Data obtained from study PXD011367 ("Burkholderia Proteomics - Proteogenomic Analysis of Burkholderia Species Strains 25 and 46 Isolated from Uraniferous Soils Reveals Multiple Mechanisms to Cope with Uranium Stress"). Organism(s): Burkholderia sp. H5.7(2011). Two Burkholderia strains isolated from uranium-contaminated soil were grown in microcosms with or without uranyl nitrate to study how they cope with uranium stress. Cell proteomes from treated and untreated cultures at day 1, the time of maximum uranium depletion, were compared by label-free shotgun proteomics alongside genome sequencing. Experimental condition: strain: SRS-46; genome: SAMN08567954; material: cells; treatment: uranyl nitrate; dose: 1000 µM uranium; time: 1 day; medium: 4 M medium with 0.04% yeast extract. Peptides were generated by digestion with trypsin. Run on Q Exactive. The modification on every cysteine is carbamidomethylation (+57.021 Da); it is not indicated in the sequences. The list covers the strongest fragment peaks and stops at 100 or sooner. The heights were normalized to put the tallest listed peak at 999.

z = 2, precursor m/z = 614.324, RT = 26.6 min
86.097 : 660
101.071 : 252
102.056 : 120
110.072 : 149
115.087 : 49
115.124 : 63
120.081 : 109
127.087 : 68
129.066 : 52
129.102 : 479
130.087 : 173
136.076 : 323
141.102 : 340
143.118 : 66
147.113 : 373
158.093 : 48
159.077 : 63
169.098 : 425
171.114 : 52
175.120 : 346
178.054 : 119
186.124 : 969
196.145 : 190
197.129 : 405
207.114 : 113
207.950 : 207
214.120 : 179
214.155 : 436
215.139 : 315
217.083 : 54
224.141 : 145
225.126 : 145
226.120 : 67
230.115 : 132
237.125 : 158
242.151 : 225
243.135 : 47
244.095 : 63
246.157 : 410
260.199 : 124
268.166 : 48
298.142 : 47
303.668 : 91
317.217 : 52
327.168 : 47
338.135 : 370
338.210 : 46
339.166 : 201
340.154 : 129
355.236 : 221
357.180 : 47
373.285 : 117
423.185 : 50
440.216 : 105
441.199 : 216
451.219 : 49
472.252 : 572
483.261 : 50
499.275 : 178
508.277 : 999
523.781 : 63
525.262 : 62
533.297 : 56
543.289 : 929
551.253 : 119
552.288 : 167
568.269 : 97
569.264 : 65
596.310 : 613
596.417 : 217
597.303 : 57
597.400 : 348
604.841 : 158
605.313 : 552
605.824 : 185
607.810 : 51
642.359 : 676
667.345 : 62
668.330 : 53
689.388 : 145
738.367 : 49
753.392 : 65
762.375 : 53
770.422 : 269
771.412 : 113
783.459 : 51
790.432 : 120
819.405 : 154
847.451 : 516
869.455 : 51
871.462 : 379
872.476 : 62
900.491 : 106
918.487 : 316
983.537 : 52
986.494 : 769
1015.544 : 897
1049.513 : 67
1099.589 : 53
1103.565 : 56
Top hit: QLDTQVAPEAR
Match probability: 99%
Other contenders: -
Molecular formula: C51H86N16O19; Theoretical neutral mass: 1226.6255 Da; Intensity explained: 38%; Cleavages seen: 9 of 10; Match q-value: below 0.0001; Order taken from the database: P8-E9
Assignments: 175.120 -> y1, 246.157 -> y2, 472.252 -> y4, 543.289 -> y5, 642.359 -> y6, 770.422 -> y7, 871.462 -> y8, 986.494 -> y9, 1099.589 -> y10, 242.151 -> b2, 357.180 -> b3, 158.093 -> y1-17, 753.392 -> y7-17, 224.141 -> b2-18, 225.126 -> b2-17, 339.166 -> b3-18, 340.154 -> b3-17, 440.216 -> b4-18, 441.199 -> b4-17, 568.269 -> b5-18, 569.264 -> b5-17, 667.345 -> b6-18, 668.330 -> b6-17, 101.071 -> a1, 214.155 -> a2, 605.313 -> p-18^2, 268.166 -> int. VAP, 298.142 -> int. APE, 86.097 -> imm. L/I, 102.056 -> imm. E
Further peaks fit a co-eluting peptide: NVPAGTGVSEGIK (2+, m/z 614.83): 147.113 -> y1, 214.120 -> b2, 260.199 -> y2, 317.217 -> y3, 533.297 -> y5, 597.303 -> b7, 689.388 -> y7, 790.432 -> y8, 847.451 -> y9, 918.487 -> y10, 1015.544 -> y11